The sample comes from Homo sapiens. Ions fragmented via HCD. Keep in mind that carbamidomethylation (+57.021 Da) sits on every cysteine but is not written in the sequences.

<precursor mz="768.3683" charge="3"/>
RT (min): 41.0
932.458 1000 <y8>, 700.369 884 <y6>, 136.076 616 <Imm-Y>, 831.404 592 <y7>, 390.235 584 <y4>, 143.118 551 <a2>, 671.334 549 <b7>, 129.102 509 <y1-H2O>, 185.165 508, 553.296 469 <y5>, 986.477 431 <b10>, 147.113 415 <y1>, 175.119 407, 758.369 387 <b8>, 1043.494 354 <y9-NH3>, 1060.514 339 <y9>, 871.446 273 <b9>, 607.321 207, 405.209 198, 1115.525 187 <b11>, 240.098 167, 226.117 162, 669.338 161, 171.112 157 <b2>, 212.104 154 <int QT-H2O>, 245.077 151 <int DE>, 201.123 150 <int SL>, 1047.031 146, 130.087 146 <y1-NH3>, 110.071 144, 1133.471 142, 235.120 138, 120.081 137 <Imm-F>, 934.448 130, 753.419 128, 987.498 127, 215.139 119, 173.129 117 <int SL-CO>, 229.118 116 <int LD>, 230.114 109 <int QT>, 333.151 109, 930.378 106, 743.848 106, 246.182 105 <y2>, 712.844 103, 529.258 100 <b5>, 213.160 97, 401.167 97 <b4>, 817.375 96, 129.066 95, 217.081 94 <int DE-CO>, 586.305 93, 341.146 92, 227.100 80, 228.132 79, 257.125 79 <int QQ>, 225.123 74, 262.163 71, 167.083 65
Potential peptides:
1. GLDDKAASLDEQQTMFYGSVK (near certain, 99%)
Calculated monoisotopic mass: 2302.0787 Da
Precursor mass error: +1.9 ppm
Explained intensity: 70%
Protein: Vasoactive intestinal polypeptide receptor 1 (VIPR1, P32241)
Location: 123-143
Taxon: Homo sapiens
Precursor neutral mass: 2302.083 Da
Order not fixed by the main ion series: G1-L2, G18-S19